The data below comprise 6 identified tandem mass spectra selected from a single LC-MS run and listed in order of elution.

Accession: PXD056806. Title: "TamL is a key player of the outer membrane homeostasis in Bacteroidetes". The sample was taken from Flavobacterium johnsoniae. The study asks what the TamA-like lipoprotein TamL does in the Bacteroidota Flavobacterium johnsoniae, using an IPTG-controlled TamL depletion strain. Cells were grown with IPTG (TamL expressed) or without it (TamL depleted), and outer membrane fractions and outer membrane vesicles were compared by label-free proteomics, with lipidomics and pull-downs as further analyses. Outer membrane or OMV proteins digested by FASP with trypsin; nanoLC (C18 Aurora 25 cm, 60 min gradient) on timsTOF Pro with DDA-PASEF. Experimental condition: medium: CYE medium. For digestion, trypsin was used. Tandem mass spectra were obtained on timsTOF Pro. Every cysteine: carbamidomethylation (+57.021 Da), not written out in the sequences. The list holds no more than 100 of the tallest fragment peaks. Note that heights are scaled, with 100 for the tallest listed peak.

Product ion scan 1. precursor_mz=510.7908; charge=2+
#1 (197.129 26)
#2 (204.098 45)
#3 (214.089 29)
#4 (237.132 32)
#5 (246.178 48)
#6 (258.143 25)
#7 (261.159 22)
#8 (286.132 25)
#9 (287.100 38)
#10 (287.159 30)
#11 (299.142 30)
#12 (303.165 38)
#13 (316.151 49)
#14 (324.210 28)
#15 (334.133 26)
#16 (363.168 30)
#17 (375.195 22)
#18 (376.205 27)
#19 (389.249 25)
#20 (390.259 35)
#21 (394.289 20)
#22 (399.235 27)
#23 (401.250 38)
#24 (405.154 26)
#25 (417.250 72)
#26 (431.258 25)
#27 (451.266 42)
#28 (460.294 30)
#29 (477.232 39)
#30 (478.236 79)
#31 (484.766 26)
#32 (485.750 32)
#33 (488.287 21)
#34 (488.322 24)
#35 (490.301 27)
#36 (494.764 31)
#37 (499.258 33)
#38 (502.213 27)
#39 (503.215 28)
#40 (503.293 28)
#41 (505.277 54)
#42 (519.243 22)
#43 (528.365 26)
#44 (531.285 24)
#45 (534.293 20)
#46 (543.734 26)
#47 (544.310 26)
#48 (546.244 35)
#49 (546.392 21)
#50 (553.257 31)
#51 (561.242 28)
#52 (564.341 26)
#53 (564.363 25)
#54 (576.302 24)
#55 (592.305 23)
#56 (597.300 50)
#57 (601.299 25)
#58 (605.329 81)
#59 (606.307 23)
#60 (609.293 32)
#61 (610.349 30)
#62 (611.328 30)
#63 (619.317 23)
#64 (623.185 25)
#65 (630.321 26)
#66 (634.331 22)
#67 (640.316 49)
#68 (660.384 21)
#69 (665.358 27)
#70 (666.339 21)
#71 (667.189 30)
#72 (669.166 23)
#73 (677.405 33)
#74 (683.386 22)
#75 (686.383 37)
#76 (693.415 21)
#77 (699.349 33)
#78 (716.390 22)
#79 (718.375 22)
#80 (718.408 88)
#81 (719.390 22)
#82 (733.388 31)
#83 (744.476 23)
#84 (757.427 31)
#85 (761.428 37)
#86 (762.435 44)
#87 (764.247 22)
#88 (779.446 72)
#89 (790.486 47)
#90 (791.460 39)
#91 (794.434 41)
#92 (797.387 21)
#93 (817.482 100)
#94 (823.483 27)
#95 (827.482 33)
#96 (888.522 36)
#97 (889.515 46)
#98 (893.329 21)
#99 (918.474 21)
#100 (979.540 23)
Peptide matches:
- IKFISEVAN	90%
Theoretical neutral mass: 1019.5651 Da; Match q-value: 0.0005
Peak identities: 204.098 y2, 303.165 y3, 389.249 b3, 502.213 y5-17, 519.243 y5, 718.408 b6, 817.482 b7, 888.522 b8

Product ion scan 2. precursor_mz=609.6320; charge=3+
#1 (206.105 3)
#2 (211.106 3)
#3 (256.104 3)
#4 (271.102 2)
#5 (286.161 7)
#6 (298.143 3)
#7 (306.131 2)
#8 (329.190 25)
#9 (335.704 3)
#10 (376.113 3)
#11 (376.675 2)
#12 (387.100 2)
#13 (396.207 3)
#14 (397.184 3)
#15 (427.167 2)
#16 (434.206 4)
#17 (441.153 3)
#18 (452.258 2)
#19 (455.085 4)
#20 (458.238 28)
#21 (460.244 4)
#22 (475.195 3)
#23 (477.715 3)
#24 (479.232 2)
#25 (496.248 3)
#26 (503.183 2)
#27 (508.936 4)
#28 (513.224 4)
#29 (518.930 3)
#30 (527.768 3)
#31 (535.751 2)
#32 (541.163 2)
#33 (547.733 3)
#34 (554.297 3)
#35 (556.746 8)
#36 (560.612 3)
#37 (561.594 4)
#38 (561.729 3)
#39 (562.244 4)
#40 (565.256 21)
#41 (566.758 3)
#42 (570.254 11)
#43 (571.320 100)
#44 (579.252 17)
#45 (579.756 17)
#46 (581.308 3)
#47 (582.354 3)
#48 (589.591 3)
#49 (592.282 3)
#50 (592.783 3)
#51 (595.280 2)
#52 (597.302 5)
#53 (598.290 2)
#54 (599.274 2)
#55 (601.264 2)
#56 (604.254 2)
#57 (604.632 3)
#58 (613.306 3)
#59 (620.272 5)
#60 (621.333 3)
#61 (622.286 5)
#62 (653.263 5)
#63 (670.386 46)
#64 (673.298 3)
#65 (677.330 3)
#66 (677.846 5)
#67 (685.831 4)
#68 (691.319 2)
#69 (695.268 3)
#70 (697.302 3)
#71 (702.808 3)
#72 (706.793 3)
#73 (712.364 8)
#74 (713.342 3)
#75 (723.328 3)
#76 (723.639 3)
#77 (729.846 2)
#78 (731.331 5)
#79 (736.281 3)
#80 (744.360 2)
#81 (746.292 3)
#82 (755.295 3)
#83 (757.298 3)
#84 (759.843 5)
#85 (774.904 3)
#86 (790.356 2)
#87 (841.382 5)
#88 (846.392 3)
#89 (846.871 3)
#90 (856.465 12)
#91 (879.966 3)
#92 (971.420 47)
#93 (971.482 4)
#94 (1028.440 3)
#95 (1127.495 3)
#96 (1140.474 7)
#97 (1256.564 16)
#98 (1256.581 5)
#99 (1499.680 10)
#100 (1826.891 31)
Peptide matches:
- FDHKDVNDWVIEGPR	90%
Theoretical neutral mass: 1825.8747 Da; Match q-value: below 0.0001; Protein: NADH dehydrogenase subunit G (SAMN05444388_101710, A0A1M6QB21)
Peak identities: 286.161 y5^2, 329.190 y3, 458.238 y4, 554.297 y5-17, 560.612 y14^3, 570.254 b9-18^2, 571.320 y5, 579.252 b9^2, 579.756 b9^2+i, 620.272 b10-17^2, 670.386 y6, 856.465 y7, 971.420 b8, 971.482 y8, 1140.474 b9-17, 1256.564 b10

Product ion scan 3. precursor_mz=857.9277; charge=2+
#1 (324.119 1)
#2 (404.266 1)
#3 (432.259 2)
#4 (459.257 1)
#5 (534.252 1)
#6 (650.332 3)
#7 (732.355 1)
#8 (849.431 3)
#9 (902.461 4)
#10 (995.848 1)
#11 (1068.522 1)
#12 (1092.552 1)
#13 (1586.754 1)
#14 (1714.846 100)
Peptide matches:
- KGFVSMYGLASDQSPK	90%
Theoretical neutral mass: 1713.8396 Da; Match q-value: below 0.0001; Protein: KDO2-lipid IV(A) lauroyltransferase (SAMN05444388_11431, A0A1M5UKN0)
Peak identities: 404.266 a4, 432.259 b4, 459.257 y4, 650.332 b6, 732.355 y7, 902.461 y9, 1586.754 y15, 1714.846 prec

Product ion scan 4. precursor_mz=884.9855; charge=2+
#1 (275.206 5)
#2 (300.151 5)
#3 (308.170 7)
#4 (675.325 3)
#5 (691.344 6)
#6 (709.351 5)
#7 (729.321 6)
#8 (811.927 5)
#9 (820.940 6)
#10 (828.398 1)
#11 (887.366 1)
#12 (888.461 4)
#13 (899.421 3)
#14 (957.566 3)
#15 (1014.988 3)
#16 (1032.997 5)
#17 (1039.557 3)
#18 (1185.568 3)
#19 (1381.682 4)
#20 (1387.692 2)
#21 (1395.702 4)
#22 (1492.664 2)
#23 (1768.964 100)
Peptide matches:
- GIEFLDHSPGNTLIKK	90%
Theoretical neutral mass: 1767.9519 Da; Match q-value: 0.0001; Protein: Kdo domain containing protein (SAMN05444388_105263, A0A1M5P7I4)
Peak identities: 275.206 y2, 300.151 b3, 675.325 b6, 691.344 b13^2, 811.927 b15^2, 899.421 b8, 957.566 y9, 1381.682 b13

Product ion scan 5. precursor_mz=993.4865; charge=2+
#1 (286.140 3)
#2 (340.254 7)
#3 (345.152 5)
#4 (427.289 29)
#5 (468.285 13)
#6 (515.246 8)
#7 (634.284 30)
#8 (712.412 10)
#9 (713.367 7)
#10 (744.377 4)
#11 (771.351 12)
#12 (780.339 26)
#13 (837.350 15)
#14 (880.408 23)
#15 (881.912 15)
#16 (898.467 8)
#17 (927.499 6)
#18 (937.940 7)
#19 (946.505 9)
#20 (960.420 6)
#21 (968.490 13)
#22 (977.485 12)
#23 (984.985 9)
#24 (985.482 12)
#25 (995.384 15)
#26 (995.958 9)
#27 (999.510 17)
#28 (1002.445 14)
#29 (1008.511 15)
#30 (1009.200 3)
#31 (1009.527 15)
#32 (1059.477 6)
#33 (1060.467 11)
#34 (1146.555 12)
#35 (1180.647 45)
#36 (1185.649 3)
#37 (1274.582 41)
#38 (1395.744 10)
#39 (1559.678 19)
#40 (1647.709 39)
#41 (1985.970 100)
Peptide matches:
- LLLSPGMSQVYYGDESAR	90%
Theoretical neutral mass: 1984.9564 Da; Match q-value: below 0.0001
Peak identities: 340.254 b3, 427.289 b4, 634.284 y6, 712.412 b7, 771.351 y14-18^2, 780.339 y14^2, 880.408 y16^2, 927.499 b9, 960.420 y8, 984.985 prec-17^2, 985.482 prec-17^2+i, 1009.527 b10-17, 1059.477 y9, 1274.582 y11, 1559.678 y14, 1985.970 prec

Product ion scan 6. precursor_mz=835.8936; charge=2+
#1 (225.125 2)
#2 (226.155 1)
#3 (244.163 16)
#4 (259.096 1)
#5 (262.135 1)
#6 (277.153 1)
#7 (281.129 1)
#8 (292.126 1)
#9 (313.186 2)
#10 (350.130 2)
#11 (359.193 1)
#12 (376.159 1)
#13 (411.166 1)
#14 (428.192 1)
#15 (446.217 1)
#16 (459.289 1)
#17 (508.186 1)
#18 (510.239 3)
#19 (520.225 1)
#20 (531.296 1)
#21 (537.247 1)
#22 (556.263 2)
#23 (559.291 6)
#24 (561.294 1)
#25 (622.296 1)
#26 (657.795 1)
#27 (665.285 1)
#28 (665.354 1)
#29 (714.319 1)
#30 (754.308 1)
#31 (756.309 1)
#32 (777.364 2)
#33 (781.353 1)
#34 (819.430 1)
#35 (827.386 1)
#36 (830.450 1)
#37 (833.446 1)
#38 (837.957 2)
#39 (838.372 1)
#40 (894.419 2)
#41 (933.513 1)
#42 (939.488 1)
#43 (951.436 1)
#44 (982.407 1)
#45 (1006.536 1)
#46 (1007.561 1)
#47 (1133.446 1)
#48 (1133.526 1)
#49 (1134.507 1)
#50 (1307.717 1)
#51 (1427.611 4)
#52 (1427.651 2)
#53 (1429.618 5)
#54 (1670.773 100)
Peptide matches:
- KMGELGFMGMMVDPK	90%
Theoretical neutral mass: 1669.7700 Da; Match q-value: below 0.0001
Peak identities: 226.155 y2-18, 244.163 y2, 359.193 y3, 428.192 b4-18, 531.296 a5, 559.291 b5, 714.319 b13^2, 777.364 y7, 827.386 prec-17^2, 894.419 b8, 951.436 b9, 1427.611 b13, 1670.773 prec